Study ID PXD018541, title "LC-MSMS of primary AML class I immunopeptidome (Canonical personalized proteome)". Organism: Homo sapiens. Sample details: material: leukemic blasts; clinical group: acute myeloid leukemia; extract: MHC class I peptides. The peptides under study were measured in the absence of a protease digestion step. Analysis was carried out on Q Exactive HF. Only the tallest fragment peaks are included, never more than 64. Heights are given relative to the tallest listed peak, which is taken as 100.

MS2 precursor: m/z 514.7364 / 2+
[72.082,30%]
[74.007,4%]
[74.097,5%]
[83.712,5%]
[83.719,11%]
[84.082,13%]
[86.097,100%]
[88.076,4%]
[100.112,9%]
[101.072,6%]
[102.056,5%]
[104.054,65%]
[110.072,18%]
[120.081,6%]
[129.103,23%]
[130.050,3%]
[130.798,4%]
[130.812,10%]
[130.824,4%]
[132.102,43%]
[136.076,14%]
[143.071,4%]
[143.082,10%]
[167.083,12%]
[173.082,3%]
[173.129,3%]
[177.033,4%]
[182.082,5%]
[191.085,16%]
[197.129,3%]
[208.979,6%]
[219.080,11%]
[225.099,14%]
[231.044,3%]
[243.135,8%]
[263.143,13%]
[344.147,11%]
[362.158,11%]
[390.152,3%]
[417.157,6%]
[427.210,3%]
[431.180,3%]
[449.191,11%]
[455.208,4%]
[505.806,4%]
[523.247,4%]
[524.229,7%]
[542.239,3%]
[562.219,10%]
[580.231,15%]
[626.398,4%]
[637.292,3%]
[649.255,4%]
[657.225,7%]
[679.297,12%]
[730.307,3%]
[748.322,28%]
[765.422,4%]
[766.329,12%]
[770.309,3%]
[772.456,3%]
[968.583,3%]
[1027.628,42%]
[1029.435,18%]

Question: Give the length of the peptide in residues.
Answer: It has 9 residues.

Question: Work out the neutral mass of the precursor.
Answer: Mass (neutral) 1027.458 Da, computed as (m/z − 1.00728) × 2.

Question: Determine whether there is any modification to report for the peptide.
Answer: Negative.

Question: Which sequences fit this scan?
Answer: SHHSMVSML
P(correct): 99%
Not ruled out: n/a

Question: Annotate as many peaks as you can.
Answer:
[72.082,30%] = imm. V
[74.007,4%] = ?
[74.097,5%] = ?
[83.712,5%] = ?
[83.719,11%] = ?
[84.082,13%] = ?
[86.097,100%] = imm. L/I
[88.076,4%] = ?
[100.112,9%] = ?
[101.072,6%] = ?
[102.056,5%] = ?
[104.054,65%] = imm. M
[110.072,18%] = imm. H
[120.081,6%] = ?
[129.103,23%] = ?
[130.050,3%] = ?
[130.798,4%] = ?
[130.812,10%] = ?
[130.824,4%] = ?
[132.102,43%] = y1
[136.076,14%] = ?
[143.071,4%] = ?
[143.082,10%] = ?
[167.083,12%] = ?
[173.082,3%] = ?
[173.129,3%] = ?
[177.033,4%] = ?
[182.082,5%] = ?
[191.085,16%] = int SM-28
[197.129,3%] = ?
[208.979,6%] = ?
[219.080,11%] = int SM
[225.099,14%] = b2
[231.044,3%] = ?
[243.135,8%] = ?
[263.143,13%] = y2
[344.147,11%] = b3-18
[362.158,11%] = b3
[390.152,3%] = ?
[417.157,6%] = ?
[427.210,3%] = ?
[431.180,3%] = b4-18
[449.191,11%] = b4
[455.208,4%] = int HSMV
[505.806,4%] = ?
[523.247,4%] = ?
[524.229,7%] = ?
[542.239,3%] = ?
[562.219,10%] = b5-18
[580.231,15%] = b5
[626.398,4%] = ?
[637.292,3%] = ?
[649.255,4%] = ?
[657.225,7%] = ?
[679.297,12%] = b6
[730.307,3%] = ?
[748.322,28%] = b7-18
[765.422,4%] = ?
[766.329,12%] = b7
[770.309,3%] = ?
[772.456,3%] = ?
[968.583,3%] = ?
[1027.628,42%] = ?
[1029.435,18%] = ?

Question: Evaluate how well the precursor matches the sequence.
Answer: theoretical_mz=514.7362; error=+0.3 ppm.

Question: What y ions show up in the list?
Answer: y1 and y2.